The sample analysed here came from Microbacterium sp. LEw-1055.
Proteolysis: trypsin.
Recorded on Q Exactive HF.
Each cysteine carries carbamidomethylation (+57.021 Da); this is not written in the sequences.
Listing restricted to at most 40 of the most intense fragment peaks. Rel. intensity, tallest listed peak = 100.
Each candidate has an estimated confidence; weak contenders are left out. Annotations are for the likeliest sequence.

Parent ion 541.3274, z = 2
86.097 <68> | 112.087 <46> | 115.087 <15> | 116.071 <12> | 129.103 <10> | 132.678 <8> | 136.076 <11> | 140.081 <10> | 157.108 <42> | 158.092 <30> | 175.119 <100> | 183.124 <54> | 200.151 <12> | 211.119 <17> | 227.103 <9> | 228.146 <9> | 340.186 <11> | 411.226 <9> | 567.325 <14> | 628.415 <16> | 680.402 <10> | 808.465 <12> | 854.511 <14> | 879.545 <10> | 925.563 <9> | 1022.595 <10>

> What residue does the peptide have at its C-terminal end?
That is arginine (R).

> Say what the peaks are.
175.119: y1 +R, 628.415: y6, 854.511: y8 +PE, 228.146: b2 +RA, 567.325: b5 +PEI, 808.465: b8 +LAG, 157.108: y1-18, 158.092: y1-17, 211.119: b2-17, 200.151: a2, 227.103: PE internal, 340.186: PEI internal, 411.226: APEI internal, 86.097: imm(L/I), 112.087: imm(R-17)

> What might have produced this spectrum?
RAPEILAGVR (0.99)

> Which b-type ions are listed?
b2, b5 and b8.

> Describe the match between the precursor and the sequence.
Taking 541.3275 as the calculated m/z, the error equals -0.1 ppm.

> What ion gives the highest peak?
m/z: 175.119 | Ion: y1 | Description: the last residue (R), charge 1+

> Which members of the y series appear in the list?
y1, y6 and y8.